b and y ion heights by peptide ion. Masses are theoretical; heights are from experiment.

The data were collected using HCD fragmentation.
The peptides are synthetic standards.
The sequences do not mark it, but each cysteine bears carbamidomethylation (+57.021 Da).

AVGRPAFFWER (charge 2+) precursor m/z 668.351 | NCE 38
171.113;185 [b2]
175.119;673 [y1]
228.134;38 [b3]
304.162;47 [y2]
384.235;335 [b4]
423.735;8 [b8^2]
476.737;80 [y7^2]
490.241;65 [y3]
516.774;22 [b9^2]
552.325;29 [b6]
554.788;10 [y8^2]
583.299;37 [y9^2]
632.833;12 [y10^2]
637.309;98 [y4]
699.394;163 [b7]
784.378;145 [y5]
846.462;287 [b8]
855.415;130 [y6]
952.468;999 [y7]
1032.541;106 [b9]
1161.584;107 [b10]

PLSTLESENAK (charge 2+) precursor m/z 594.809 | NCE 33
147.113;228 [y1]
211.144;504 [b2]
218.150;57 [y2]
298.176;138 [b3]
332.193;130 [y3]
399.224;94 [b4]
446.225;44 [y8^2]
461.235;82 [y4]
548.267;299 [y5]
677.310;245 [y6]
790.394;253 [y7]
891.442;227 [y8]
978.474;999 [y9]
1091.558;246 [y10]

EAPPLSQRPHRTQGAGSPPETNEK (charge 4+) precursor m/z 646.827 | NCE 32
147.113;50 [y1]
201.087;47 [b2]
276.155;23 [y2]
359.174;18 [y6^2]
390.198;21 [y3]
407.701;218 [y7^2]
491.243;75 [y14^3]
491.246;75 [y4]
620.289;28 [y5]
693.010;72 [y19^3]
717.341;216 [y6]
730.705;88 [y20^3]
763.056;999 [y21^3]
795.407;563 [y22^3]
814.394;82 [y7]
853.416;20 [y16^2]